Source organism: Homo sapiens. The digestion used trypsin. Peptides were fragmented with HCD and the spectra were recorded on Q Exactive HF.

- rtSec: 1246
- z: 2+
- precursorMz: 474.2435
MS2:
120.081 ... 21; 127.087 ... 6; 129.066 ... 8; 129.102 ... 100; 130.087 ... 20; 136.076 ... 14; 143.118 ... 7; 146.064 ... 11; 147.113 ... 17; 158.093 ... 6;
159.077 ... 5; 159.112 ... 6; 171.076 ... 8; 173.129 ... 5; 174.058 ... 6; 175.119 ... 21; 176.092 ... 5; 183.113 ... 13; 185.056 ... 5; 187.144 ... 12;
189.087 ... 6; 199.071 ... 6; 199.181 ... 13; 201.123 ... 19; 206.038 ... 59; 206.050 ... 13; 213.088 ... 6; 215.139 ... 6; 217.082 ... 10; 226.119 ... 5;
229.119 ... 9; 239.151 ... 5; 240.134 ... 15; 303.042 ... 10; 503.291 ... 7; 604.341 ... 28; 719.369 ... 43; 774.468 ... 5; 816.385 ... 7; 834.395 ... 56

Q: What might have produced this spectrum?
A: IDDTNITR
Assignment confidence: almost certain, 99%

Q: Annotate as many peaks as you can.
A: y1-NH3 at 158.093 | y1 at 175.119 | a2 at 201.123 | b2 at 229.119 | y4 at 503.291 | y5 at 604.341 | y6 at 719.369 | y7-H2O at 816.385 | y7 at 834.395

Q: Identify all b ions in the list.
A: b2.

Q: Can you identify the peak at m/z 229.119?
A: At m/z 229.119: b2, corresponding to the first 2 residues (ID), charge 1+.